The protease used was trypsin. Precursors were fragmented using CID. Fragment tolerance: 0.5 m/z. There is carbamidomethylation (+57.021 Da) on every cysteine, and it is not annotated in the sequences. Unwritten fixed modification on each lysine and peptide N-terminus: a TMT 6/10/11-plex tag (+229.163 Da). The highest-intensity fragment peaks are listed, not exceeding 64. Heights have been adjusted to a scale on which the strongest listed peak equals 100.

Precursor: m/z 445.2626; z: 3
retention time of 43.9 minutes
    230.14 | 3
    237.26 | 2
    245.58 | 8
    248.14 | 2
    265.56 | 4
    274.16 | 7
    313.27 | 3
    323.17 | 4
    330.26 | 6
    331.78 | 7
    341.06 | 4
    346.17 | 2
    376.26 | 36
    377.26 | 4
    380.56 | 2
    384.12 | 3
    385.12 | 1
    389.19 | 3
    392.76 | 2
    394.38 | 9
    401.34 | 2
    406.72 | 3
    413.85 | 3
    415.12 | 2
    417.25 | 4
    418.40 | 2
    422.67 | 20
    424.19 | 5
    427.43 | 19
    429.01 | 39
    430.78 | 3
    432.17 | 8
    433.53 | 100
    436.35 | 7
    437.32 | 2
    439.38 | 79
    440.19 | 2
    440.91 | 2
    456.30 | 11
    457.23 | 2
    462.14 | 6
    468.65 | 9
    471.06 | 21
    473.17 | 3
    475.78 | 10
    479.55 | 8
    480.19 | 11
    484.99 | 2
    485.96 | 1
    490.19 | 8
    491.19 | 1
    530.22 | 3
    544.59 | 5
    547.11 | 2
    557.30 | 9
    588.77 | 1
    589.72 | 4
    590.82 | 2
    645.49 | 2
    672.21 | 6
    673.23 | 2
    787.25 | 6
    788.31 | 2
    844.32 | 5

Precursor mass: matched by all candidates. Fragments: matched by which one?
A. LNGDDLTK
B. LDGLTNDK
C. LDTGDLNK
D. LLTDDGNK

Option D.

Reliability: near certain, 99%
Identified fragments:
y4++ 331.78
y1 376.26
y1 isotope 377.26
y5++ 389.19
b5++ 394.38
b6++ 422.67
precursor-H2O+++ 439.38
b2 456.30
b2 isotope 457.23
b7-H2O++ or b7-NH3++ 471.06
b7++ 480.19
y2 490.19
y2 isotope 491.19
y3 547.11
b3 557.30
b4 672.21
b4 isotope 673.23
b5 787.25
b5 isotope 788.31
b6 844.32